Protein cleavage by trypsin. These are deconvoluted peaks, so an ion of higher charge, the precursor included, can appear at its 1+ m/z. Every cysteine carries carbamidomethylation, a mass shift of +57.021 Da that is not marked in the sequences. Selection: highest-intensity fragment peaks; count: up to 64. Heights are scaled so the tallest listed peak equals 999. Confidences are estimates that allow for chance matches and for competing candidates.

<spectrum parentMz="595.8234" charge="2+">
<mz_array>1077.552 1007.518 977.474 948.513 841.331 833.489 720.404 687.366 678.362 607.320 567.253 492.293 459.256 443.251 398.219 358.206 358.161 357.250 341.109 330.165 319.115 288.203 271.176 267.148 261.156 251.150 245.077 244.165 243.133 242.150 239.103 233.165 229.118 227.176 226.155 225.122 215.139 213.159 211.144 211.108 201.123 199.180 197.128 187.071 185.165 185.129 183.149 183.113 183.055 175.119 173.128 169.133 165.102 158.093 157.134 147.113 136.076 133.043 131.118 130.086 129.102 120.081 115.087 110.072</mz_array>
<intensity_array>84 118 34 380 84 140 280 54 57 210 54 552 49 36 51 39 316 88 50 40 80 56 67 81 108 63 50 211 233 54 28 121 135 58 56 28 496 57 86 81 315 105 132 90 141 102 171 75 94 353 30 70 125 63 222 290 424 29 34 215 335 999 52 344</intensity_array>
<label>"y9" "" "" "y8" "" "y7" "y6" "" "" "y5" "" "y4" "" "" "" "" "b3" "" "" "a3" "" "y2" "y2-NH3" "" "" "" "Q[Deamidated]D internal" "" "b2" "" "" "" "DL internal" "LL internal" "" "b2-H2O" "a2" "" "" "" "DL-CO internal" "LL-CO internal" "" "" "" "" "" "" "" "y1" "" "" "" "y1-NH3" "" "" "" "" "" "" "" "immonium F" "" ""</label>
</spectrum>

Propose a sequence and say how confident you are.
LQ[Deamidated]DLLDGFIR (0.99)

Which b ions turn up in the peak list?
b2 and b3.

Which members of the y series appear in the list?
y1, y2, y4, y5, y6, y7, y8 and y9.